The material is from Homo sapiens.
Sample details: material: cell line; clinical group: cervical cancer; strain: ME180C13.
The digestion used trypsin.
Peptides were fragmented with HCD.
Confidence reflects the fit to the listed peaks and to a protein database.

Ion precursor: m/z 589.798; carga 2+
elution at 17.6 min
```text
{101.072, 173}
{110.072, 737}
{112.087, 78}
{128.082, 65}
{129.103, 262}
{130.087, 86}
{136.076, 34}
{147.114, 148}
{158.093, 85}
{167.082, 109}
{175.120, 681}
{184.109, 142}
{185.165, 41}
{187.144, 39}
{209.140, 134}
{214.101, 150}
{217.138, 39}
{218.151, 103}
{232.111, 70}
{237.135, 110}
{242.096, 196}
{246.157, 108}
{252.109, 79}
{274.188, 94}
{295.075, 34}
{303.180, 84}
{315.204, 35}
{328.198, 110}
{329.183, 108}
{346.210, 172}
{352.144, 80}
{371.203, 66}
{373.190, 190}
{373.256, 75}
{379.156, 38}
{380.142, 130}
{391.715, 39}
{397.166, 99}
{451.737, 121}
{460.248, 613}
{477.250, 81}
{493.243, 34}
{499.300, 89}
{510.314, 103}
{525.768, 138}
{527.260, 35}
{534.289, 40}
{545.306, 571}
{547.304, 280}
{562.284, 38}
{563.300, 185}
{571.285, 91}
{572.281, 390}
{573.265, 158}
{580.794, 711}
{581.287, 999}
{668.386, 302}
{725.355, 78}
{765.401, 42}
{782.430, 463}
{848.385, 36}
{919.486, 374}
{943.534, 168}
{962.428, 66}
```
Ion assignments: y(1) (175.120) | y(2) (274.188) | y(3) (373.256) | y(4) (510.314) | y(6) (668.386) | y(7) (782.430) | y(7)^2 (391.715) | y(8) (919.486) | y(8)^2 (460.248) | y(9)^2 (525.768) | b(3) (397.166) | y(1)-17 (158.093) | y(7)-17 (765.401) | y(8)-17^2 (451.737) | b(2)-18 (242.096) | b(3)-18 (379.156) | b(3)-17 (380.142) | a(1) (101.072) | a(2) (232.111) | prec-18^2 (580.794) | prec-17^2 (581.287) | internal-HV-28 (209.140) | internal-HV (237.135) | internal-HN (252.109) | immonium H (110.072) | immonium R-17 (112.087)
Match: QMHNGTHVVR
Chance of being right: 99%
Also possible: none found
Mods: none
Theoretical neutral mass: 1177.5775 Da
Intensity explained: 60%
Source protein: Signal-transducing adaptor protein 2 (STAP2, Q9UGK3)
Location: 193-202
Species: Homo sapiens
Residues the ladder does not order: G5-T6